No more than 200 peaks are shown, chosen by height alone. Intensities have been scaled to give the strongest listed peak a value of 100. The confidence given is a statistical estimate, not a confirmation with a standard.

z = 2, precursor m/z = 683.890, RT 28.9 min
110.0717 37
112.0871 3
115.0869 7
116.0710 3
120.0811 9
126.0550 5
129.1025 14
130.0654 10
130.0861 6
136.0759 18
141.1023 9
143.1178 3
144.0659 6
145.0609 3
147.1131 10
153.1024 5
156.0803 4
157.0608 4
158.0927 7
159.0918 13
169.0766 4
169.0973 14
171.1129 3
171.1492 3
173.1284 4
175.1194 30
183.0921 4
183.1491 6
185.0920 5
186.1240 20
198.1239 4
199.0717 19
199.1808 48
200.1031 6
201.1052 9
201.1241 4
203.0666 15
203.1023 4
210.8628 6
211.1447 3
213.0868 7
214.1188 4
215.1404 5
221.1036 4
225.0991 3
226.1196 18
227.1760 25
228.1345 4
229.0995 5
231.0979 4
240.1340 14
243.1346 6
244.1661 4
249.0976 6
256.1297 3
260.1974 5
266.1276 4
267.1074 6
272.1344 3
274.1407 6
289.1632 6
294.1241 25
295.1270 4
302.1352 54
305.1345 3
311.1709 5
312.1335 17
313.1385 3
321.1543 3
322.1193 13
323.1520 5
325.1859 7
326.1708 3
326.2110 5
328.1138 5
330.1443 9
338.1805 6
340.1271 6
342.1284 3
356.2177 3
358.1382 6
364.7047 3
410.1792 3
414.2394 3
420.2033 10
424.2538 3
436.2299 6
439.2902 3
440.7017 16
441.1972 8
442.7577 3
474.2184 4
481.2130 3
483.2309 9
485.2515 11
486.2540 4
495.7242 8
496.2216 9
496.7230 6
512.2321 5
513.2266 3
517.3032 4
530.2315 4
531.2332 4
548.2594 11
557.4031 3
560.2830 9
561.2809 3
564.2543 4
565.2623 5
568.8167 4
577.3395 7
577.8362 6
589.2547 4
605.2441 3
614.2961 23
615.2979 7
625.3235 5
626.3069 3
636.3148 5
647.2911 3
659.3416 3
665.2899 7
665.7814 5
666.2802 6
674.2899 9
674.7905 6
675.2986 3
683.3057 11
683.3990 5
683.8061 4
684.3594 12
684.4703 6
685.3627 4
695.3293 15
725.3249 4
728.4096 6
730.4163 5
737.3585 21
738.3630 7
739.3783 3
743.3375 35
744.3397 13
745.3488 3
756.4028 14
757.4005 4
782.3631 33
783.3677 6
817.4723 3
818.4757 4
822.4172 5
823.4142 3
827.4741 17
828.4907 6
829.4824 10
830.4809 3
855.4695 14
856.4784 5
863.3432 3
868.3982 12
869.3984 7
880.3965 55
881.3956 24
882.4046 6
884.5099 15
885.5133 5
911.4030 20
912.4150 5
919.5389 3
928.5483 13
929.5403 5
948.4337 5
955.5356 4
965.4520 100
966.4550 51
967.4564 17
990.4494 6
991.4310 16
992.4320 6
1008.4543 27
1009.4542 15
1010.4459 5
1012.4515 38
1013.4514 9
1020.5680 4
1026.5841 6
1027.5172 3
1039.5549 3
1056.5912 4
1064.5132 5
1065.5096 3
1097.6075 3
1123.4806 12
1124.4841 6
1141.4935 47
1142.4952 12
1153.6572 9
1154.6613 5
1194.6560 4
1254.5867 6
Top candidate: NVPQVVNVQELK
P(correct): 90%
Alternatives: none close
Modifications: none; Molecular formula: C60H103N17O19; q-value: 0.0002; Protein: Nuclear pore complex protein Nup214 (NUP214, P35658); Position in protein: 1118-1129; Species: Homo sapiens; Observed mass: 1365.765 Da; Stretches of unproven order: N1-V2, N7-V8, Q9-E10
Marked peaks:
147.1131 y1
260.1974 y2
517.3032 y4
730.4163 y6
829.4824 y7
928.5483 y8
1056.5912 y9
1153.6572 y10
577.3395 y10^2
214.1188 b2
311.1709 b3
129.1025 y1-H2O
130.0861 y1-NH3
568.8167 y10-NH3^2
186.1240 a2
577.8362 y10^2 13C
830.4809 y7 13C
1154.6613 y10 13C
Likely co-fragmented peptide: LLETESFQMNR (2+), giving y1 175.1194, b2 227.1760, y2 289.1632, b3 356.2177, y3 420.2033, y4 548.2594, y5 695.3293, y6 782.3631, y7 911.4030, y8 1012.4515, y9 1141.4935, y10 1254.5867

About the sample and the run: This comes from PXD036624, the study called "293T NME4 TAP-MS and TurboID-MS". This one is from Homo sapiens. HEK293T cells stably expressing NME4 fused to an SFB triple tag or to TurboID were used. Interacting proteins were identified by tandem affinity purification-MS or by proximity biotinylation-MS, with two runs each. Sample conditions: strain: HEK293T; material: cells; treatment: bait: NME4. The sample was digested using trypsin. Acquisition details: instrument Q Exactive HF, fragmentation HCD.